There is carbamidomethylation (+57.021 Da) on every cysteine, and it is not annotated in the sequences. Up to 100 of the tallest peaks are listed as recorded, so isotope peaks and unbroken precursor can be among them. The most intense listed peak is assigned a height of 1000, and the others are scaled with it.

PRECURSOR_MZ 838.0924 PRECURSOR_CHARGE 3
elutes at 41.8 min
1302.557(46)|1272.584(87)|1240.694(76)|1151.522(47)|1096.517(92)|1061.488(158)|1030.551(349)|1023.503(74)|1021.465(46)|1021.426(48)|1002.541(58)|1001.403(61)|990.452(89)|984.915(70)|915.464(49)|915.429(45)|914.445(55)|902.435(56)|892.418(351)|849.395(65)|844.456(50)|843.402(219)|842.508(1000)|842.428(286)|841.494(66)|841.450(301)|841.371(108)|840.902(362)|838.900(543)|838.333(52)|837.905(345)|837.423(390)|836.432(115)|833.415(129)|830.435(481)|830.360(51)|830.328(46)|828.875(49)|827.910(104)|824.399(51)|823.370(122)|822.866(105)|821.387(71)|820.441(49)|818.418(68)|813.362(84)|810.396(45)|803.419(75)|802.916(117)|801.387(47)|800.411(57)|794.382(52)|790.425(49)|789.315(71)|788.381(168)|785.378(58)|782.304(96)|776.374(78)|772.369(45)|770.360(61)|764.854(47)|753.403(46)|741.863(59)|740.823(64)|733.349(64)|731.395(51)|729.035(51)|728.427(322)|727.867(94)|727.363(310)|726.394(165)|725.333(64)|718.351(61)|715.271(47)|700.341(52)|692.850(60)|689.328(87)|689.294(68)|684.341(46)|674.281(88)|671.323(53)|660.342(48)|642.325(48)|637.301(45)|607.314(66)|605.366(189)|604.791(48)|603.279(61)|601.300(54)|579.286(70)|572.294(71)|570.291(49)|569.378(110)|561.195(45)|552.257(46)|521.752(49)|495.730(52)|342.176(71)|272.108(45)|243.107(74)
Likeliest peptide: NDTKPSSIM[Oxidation]APNPISLPSGISNQK
Posterior probability: 0.90
Next best: none
Elemental formula: C106H178N30O38S
Calculated mass: 2511.2639 Da
Precursor mass error: -3.4 ppm
Intensity explained: 17%
Bonds covered: 6 of 23
Protein match: GBF-interacting protein 1 (GIP1, Q8VZS6)
Location: 131-154
Observed mass: 2511.255 Da
Order taken from the database: N1-M9, P11-N12, P13-I14, P17-K24
Fragment matches: 830.44 = y(8), 1030.55 = y(10), 1240.69 = y(12), 726.39 = y(14)++, 990.45 = b(9), 495.73 = b(9)++, 1061.49 = b(10), 1272.58 = b(12), 741.86 = b(14)++, 785.38 = b(15)++, 753.40 = y(15)-NH3++, 733.35 = b(14)-NH3++, 776.37 = b(15)-H2O++, 833.42 = b(16)-NH3++

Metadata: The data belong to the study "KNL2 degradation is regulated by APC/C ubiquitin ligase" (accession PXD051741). The sample was prepared from Arabidopsis thaliana. The sample: extract: IgG bead affinity purification, in-gel tryptic digest. Cleavage enzyme: trypsin. The mass spectrometer was maXis.